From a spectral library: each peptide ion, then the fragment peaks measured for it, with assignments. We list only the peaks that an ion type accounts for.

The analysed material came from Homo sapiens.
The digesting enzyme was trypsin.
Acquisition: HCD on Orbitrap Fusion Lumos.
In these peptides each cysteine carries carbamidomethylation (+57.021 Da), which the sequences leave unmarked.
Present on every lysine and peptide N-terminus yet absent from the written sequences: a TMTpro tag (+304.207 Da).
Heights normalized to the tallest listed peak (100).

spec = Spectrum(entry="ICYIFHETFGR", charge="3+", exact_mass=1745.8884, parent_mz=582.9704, Mz=np.array([110.071,120.081,136.076,158.092,175.119,215.113,232.140,239.113,249.098,257.139,267.108,285.134,296.106,305.214,324.101,350.145,362.182,364.677,368.156,373.682,379.208,390.303,398.217,414.177,418.298,437.185,438.210,447.216,462.245,463.229,480.256,515.225,550.334,569.805,578.329,591.288,592.271,609.298,634.328,656.792,665.305,675.845,684.850,713.397,728.346,729.331,741.392,746.357,826.482,854.476,875.415,876.401,893.425,973.549,1001.544,1006.509,1169.572,1312.582,1329.603]), intensity=np.array([45,38,60,8,10,4,6,4,3,8,14,17,6,4,5,2,5,4,3,48,10,8,2,7,48,4,2,11,3,3,47,3,7,5,87,11,2,80,3,2,5,2,2,28,2,7,100,90,11,48,4,5,94,6,23,23,14,2,28]), assignment=["imm. H","imm. F","imm. Y","y_1-NH3","y_1","y_2-NH3","y_2","internal-HE-CO","internal-HE-H2O","internal-FH-CO","internal-HE","internal-FH","internal-CY-CO","cleaved tag","internal-CY","internal-HET-H2O","y_3-NH3","y_6-H2O²⁺","internal-HET","y_6²⁺","y_3","a_1","internal-IFH","internal-FHE","b_1","internal-CYI","y_7-H2O²⁺","y_7²⁺","y_4-H2O","y_4-NH3","y_4","internal-FHET","a_2","b_6²⁺","b_2","y_5-H2O","y_5-NH3","y_5","b_7²⁺","y_10-NH3²⁺","y_10²⁺","b_8-H2O²⁺","b_8²⁺","a_3","y_6-H2O","y_6-NH3","b_3","y_6","a_4","b_4","y_7-H2O","y_7-NH3","y_7","a_5","b_5","y_8","y_9","y_10-NH3","y_10"])
Probability: 0.99

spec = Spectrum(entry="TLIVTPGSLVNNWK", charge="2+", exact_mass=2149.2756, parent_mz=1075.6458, Mz=np.array([305.214,406.262,451.320,519.347,604.434,632.431,637.399,731.499,751.442,814.536,832.547,865.485,964.548,1067.140,1318.743,1419.798]), intensity=np.array([33,75,69,82,24,100,36,96,26,12,69,27,14,25,48,16]), assignment=["cleaved tag","b_1","y_1","b_2","a_3","b_3","y_2","b_4","y_3","b_5-H2O","b_5","y_4","y_5","p-NH3²⁺","y_9","y_10"])
Probability: 0.99

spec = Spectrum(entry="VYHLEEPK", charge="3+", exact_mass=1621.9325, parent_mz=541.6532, Mz=np.array([110.071,136.076,215.139,223.155,243.134,251.150,259.092,273.134,274.690,301.129,305.214,352.706,362.182,372.176,376.288,380.192,404.283,409.248,414.213,451.320,473.770,509.235,528.804,538.291,539.352,543.257,548.373,567.346,610.336,659.405,676.409,677.415,704.405,788.448,806.458,817.490,918.538,919.542,946.532,1047.580,1056.601,1075.574]), intensity=np.array([53,3,5,2,4,3,1,1,12,4,7,74,2,2,5,1,27,14,1,25,24,2,1,8,5,1,80,100,1,12,10,10,28,6,16,3,1,7,5,2,1,5]), assignment=["imm. H","imm. Y","internal-LE-CO","internal-HL-CO","internal-LE","internal-HL","internal-EE","internal-YH-CO","y_2²⁺","internal-YH","cleaved tag","b_3²⁺","internal-HLE-H2O","internal-LEE","a_1","internal-HLE","b_1","b_4²⁺","internal-YHL","y_1","b_5²⁺","internal-HLEE","y_6²⁺","b_6²⁺","a_2","internal-YHLE","y_2","b_2","y_7²⁺","y_3-H2O","a_3","y_3","b_3","y_4-H2O","y_4","b_4","a_5","y_5","b_5","a_6","y_6","b_6"])
Probability: 0.99